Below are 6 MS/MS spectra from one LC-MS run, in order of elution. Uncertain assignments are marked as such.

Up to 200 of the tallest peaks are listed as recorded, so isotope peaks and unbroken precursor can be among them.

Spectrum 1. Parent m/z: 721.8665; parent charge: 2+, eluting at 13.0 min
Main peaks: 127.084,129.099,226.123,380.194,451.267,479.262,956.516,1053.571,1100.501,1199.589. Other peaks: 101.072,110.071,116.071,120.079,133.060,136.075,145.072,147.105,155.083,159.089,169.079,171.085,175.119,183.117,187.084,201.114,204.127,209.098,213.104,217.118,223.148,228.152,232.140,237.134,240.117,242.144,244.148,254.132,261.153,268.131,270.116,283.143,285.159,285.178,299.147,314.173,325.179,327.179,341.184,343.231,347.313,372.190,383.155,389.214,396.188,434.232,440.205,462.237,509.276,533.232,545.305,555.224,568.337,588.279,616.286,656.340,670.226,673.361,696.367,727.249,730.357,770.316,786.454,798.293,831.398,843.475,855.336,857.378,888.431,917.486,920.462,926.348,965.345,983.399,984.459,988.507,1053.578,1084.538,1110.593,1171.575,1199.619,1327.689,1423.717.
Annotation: y(1) (116.071), y(3) (343.231), y(9) (917.486), y(10) (988.507), y(12) (1199.619), b(3) (341.184), b(7) (730.357), b(8) (831.398), b(9) (888.431), b(11) (1100.501), b(12) (1199.589), b(13) (1327.689), y(7)-NH3 (696.367), y(11)-H2O (1084.538), b(2)-H2O (226.123), a(12) (1171.575), imm(F) (120.079)
Likeliest peptide: DKPNAGFTGPDVKP
Confidence: high

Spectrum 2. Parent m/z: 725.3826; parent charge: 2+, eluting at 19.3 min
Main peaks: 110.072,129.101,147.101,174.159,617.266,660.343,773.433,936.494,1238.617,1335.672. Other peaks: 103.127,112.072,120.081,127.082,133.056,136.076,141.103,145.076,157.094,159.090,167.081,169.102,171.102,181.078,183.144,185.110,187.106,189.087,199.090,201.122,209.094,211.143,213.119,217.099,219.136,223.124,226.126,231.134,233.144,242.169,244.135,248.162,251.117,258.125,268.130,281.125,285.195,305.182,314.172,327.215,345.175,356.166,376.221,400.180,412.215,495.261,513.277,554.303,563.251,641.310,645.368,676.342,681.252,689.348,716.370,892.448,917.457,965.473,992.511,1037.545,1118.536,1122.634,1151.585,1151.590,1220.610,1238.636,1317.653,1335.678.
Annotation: y(2) (248.162), y(3) (305.182), y(4) (376.221), y(6) (660.343), y(7) (773.433), y(9) (1037.545), y(10) (1151.585), y(11) (1238.617), y(12) (1335.672), b(2) (211.143), b(4) (412.215), b(5) (513.277), b(6) (676.342), b(8) (936.494), y(1)-H2O (129.101), y(2)-NH3 (231.134), y(11)-H2O (1220.610), y(12)-H2O (1317.653), b(5)-H2O (495.261), p-NH3 2+ (716.370), internal PSNT (400.180), internal PSNTY (563.251), imm(H) (110.072), imm(F) (120.081), imm(Y) (136.076)
Likeliest peptide: LPSNTYIFHAGTK with an M+1 precursor
Confidence: very high

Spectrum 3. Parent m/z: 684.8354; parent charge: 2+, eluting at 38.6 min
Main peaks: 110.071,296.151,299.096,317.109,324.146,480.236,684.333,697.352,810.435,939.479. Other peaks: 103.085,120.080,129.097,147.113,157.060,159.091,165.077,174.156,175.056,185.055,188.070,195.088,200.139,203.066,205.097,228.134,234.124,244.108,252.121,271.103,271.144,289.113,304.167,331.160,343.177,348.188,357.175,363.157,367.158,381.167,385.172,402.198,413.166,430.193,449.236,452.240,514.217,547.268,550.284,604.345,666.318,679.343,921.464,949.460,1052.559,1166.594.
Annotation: y(1) (147.113), y(3) (348.188), y(4) (449.236), y(5) (550.284), y(6) (697.352), y(7) (810.435), y(8) (939.479), y(9) (1052.559), y(10) (1166.594), b(2) (203.066), b(3) (317.109), b(4) (430.193), y(3)-NH3 (331.160), y(6)-H2O (679.343), y(8)-H2O (921.464), b(2)-H2O (185.055), b(3)-H2O (299.096), b(4)-NH3 (413.166), a(3) (289.113), a(4) (402.198), internal NI-CO (200.139), internal NI (228.134), internal NIE (357.175), imm(F) (120.080)
Likeliest peptide: N(deam)SNIELFTTNSK
Confidence: high

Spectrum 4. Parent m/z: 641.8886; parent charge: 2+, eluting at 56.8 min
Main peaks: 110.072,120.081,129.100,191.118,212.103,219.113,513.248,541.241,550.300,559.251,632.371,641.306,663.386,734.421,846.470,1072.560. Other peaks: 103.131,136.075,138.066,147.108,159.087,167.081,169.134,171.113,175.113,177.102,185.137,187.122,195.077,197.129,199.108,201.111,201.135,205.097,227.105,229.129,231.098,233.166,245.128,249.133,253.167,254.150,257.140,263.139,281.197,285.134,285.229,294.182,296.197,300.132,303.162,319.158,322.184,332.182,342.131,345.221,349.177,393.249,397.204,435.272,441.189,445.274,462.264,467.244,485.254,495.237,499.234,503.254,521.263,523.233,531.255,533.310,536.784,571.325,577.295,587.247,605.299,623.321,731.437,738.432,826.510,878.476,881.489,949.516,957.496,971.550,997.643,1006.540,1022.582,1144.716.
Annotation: y(4) (445.274), y(10) (997.643), y(11) (1144.716), b(2) (285.134), b(7) (738.432), b(10) (1022.582), a(2) (257.140), imm(H) (110.072), imm(F) (120.081)
Likeliest peptide: HFGLGLLVNALK with an M+1 precursor
Confidence: very low

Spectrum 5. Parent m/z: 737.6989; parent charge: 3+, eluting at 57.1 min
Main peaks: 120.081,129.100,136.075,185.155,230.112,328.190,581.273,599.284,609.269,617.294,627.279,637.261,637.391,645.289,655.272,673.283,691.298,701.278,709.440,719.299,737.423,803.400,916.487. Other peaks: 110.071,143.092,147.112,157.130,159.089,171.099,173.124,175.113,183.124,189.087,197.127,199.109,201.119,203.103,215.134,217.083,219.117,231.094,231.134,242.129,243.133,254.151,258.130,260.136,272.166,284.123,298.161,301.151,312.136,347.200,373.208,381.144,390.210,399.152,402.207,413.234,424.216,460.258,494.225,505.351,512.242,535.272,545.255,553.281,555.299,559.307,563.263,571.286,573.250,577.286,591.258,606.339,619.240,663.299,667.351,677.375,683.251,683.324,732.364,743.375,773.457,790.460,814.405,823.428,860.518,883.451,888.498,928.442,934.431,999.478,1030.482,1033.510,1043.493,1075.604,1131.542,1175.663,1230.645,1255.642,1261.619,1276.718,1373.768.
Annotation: y(1) (147.112), y(6) (743.375), y(7) (814.405), y(9) (1030.482), y(10) (1131.542), b(6) (732.364), b(7) (803.400), b(7) 2+ (402.207), b(8) (916.487), y(3)-H2O (390.210), a(8) (888.498), imm(F) (120.081), imm(Y) (136.075)
Likeliest peptide: FREDALALYTSEAFSTNFK with an M+1 precursor
Confidence: moderate

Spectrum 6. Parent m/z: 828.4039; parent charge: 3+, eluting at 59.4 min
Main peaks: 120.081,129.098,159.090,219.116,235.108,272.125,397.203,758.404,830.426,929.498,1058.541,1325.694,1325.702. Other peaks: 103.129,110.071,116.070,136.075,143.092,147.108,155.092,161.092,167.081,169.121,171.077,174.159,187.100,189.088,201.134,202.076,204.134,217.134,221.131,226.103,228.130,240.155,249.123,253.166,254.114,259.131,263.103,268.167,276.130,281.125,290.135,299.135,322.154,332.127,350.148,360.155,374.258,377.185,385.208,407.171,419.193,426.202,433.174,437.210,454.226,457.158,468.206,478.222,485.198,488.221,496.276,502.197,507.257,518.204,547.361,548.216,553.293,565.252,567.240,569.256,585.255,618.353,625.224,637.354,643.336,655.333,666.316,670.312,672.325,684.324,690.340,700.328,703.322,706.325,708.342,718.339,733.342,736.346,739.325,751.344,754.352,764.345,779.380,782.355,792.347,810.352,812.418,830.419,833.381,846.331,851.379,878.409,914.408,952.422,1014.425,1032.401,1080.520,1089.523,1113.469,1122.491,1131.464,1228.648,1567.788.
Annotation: y(5) (618.353), y(7) (830.426), y(8) (929.498), y(9) (1058.541), y(11) (1228.648), y(12) (1325.694), b(2) (189.088), b(3) (290.135), b(6) (751.344), b(7) (914.408), y(7)-H2O (812.418), b(2)-H2O (171.077), b(3)-H2O (272.125), b(4)-H2O (419.193), a(2) (161.092), internal PGL (268.167), internal TFQ (377.185), internal WYG (407.171), internal PDED (457.158), internal PGLEV (496.276), internal PDEDK (585.255), internal PDEDKV (684.324), imm(F) (120.081), imm(Y) (136.075), imm(W) (159.090)
Likeliest peptide: STTFQWYGWPGLEVPDEDKVK with an M+1 precursor
Confidence: very high

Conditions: Digestion was done with trypsin.